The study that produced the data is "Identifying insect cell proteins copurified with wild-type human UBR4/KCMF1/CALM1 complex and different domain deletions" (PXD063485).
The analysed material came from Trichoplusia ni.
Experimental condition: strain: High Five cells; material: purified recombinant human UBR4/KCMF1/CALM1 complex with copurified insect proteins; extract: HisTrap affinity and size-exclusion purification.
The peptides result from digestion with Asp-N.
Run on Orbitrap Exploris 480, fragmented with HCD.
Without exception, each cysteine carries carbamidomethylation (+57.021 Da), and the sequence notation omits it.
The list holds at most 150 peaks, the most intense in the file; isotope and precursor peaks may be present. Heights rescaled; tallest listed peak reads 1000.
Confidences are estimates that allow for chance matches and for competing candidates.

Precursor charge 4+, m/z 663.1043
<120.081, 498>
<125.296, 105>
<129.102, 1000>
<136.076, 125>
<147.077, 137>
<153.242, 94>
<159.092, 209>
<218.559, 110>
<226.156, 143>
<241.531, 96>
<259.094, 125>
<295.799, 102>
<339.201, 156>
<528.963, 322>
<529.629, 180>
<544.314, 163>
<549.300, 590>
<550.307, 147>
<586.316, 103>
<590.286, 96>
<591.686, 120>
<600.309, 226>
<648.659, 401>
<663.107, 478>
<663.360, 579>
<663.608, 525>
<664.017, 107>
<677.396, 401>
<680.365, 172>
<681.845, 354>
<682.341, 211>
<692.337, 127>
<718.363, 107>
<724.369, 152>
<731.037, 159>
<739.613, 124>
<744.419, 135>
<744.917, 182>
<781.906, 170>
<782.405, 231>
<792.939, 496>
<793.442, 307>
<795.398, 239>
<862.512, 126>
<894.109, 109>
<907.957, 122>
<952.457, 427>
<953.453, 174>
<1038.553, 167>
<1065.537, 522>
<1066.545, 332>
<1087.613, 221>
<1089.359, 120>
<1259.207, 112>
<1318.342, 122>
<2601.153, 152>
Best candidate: EYNREFLLPKGTNPEAIKSSLSR
Probability: 90%
Could also be: n/a
Molecular formula: C117H189N33O37 | Theoretical neutral mass: 2648.3922 Da | Share of listed intensity explained: 57% | Bonds covered: 7 of 22 | Precursor neutral mass: 2648.388 Da | Specificity: one end was not made by the enzyme | Order not fixed by the main ion series: E1-L7, G11-N13, P14-I17, S19-R23
Fragment matches:
549.300 y5
677.396 y6
339.201 y6 2+
1087.613 y10
544.314 y10 2+
680.365 y13 2+
744.419 y14 2+
792.939 y15 2+
528.963 y15 3+
952.457 b7
1065.537 b8
781.906 b13 2+
663.107 precursor 4+
226.156 int. PK
120.081 imm F
136.076 imm Y
550.307 y5 isotope
663.360 precursor 4+ isotope
663.608 precursor 4+ 2nd isotope
744.917 y14 2+ isotope
782.405 b13 2+ isotope
793.442 y15 2+ isotope
953.453 b7 isotope
1066.545 b8 isotope